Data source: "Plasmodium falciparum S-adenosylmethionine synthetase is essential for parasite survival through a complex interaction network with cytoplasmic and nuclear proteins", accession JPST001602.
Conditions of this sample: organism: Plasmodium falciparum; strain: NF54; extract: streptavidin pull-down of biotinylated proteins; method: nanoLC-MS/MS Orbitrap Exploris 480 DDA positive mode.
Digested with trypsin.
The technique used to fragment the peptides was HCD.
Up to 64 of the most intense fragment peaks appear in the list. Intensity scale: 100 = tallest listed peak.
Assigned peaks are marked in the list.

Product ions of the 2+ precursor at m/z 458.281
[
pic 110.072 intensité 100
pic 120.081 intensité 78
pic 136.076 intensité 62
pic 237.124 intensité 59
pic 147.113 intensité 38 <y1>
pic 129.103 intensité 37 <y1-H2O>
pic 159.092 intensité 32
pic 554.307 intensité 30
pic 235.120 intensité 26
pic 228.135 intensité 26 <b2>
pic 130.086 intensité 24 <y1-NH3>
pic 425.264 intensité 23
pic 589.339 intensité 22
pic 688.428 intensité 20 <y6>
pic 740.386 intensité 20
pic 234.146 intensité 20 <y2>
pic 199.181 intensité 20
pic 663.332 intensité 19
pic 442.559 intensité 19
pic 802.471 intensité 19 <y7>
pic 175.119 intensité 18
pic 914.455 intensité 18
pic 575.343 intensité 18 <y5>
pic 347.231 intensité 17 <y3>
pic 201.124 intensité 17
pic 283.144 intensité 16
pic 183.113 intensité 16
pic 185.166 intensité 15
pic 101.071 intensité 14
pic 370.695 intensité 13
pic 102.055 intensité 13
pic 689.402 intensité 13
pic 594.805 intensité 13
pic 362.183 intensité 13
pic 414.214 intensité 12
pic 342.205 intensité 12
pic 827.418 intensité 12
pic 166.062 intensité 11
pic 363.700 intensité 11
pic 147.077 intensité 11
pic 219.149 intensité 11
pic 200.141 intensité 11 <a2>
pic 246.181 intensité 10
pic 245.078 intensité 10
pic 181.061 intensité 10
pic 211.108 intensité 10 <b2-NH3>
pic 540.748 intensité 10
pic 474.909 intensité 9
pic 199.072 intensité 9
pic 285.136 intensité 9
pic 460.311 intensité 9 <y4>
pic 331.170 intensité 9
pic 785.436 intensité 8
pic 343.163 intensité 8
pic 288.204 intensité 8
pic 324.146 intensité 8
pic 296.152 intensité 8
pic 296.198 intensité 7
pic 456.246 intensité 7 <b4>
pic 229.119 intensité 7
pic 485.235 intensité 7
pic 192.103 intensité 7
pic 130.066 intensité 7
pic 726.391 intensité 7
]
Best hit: LNIDIISK, probability 99%
Modifications: none
Monoisotopic mass: 914.5437 Da
Intensity explained: 22%
Cleavages seen: 7 of 7
Further peaks fit a co-eluting peptide: EDLVSSWEHIR, charge 3, m/z 457.56; its peaks: y1 175.12, b2 245.08, y2 288.20, y3 425.26, y4 554.31, y5 740.39, y6 827.42, y7 914.46